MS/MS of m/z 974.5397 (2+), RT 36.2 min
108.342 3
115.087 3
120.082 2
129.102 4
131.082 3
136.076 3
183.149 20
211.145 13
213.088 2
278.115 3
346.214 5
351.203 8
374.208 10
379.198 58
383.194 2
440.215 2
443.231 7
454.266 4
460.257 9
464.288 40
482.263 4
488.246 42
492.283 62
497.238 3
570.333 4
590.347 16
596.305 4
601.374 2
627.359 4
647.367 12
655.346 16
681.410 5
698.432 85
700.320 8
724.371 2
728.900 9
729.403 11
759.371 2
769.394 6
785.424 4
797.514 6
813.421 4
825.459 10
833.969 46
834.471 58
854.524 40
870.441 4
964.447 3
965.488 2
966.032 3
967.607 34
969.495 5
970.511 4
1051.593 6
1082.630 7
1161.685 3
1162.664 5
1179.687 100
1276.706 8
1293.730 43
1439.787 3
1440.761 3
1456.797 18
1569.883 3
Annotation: 601.374 (y5+) | 698.432 (y6+ +P) | 854.524 (y8+ +GV) | 967.607 (y9+ +I) | 1082.630 (y10+ +D) | 1179.687 (y11+ +P) | 590.347 (y11++) | 1293.730 (y12+ +N) | 647.367 (y12++) | 1456.797 (y13+ +Y) | 728.900 (y13++) | 1569.883 (y14+ +L) | 833.969 (y15++ +P) | 379.198 (b4+) | 492.283 (b5+ +L) | 655.346 (b6+ +Y) | 769.394 (b7+ +N) | 129.102 (y1-H2O+) | 681.410 (y6-NH3+) | 1161.685 (y11-H2O+) | 1162.664 (y11-NH3+) | 1276.706 (y12-NH3+) | 825.459 (y15-NH3++) | 964.447 (b9-NH3+) | 351.203 (a4+) | 464.288 (a5+) | 966.032 (precursor-NH3++) | 183.149 (int(IP-CO)) | 211.145 (int(IP)) | 213.088 (int(PD)) | 278.115 (int(YN)) | 374.208 (int(PLY)) | 383.194 (int(PDIG)) | 440.215 (int(NPDI)) | 482.263 (int(PDIGV)) | 136.076 (imm Y) | 729.403 (y13++ M+1) | 834.471 (y15++ M+1)
Sequence: (-17.03)-QGIPLYNPDIGVPLGQRK, almost certain, 99%
Error: +3.6 ppm; Explained intensity: 84%; Bonds covered: 10 of 17; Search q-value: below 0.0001; Protein: Methyl-coenzyme M reductase subunit alpha (mcrA, Q6LWZ5); Location: 55-72; Taxon: Methanococcus maripaludis; Neutral mass: 1947.065 Da

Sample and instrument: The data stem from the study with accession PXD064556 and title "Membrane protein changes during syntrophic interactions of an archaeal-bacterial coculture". Species in the dataset: Nitratidesulfovibrio vulgaris str. Hildenborough and Methanococcus maripaludis S2. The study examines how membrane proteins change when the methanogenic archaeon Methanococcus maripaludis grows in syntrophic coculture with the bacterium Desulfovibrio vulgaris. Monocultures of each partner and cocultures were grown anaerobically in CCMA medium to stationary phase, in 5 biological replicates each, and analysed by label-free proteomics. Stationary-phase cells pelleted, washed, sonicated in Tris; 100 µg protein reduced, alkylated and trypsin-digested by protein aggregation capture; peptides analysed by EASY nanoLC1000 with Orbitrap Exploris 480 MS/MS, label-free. Sample conditions: treatment: monoculture; material: whole cells; medium: CCMA medium, anaerobic, 37 °C; time: stationary phase. Proteolytic enzyme: trypsin. Setup: Orbitrap Exploris 480, HCD.